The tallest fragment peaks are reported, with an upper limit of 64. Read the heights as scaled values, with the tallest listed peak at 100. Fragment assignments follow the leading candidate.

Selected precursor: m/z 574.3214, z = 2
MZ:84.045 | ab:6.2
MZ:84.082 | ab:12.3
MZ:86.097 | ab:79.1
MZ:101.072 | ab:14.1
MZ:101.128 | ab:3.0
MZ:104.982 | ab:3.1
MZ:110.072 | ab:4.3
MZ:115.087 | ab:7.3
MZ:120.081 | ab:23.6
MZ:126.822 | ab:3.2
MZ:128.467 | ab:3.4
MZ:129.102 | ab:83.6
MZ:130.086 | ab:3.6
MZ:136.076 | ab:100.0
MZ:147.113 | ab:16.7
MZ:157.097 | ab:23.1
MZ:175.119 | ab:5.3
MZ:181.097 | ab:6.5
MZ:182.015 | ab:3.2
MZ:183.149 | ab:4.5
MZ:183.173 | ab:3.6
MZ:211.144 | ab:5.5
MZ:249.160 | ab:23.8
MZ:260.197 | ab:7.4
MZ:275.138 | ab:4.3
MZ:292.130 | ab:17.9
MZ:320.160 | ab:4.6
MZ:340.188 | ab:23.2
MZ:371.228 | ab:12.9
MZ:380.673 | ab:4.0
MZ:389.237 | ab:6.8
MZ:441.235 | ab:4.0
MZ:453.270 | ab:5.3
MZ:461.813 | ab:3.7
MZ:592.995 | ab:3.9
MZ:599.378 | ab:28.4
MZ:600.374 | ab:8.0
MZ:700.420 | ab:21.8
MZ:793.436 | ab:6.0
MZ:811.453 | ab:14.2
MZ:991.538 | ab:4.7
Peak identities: 84.045 = E-18 immonium, 84.082 = K-17 immonium, 86.097 = L/I immonium, 101.072 = Q immonium, 129.102 = a1, 130.086 = y1-17, 136.076 = Y immonium, 147.113 = y1, 157.097 = b1, 183.149 = internal-PL-28, 211.144 = internal-PL, 260.197 = y2, 292.130 = internal-YQ, 320.160 = b2, 340.188 = internal-PLE, 371.228 = y3-18, 389.237 = y3, 441.235 = internal-TPLE, 453.270 = internal-PLEL, 599.378 = y5, 700.420 = y6, 811.453 = y7-17, 991.538 = y8
Peptide: [Carbamyl]-LYQTPLELK (secure, 99%)
Elemental formula: C53H86N12O16
Mass error: -0.2 ppm
Backbone bonds with an ion: 7 of 8
Protein: Nuclear pore complex protein Nup98-Nup96 (NUP98, P52948)
Position in protein: 1214-1222

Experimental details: The sample material stems from Homo sapiens. Sample conditions: material: lung tissue; clinical group: lung squamous cell carcinoma tumor; method: label-free LC-MS/MS, Q Exactive, basic reversed-phase fractionation; fraction: bRPLC fraction 07. enzyme=trypsin. Peptide fragmentation: HCD.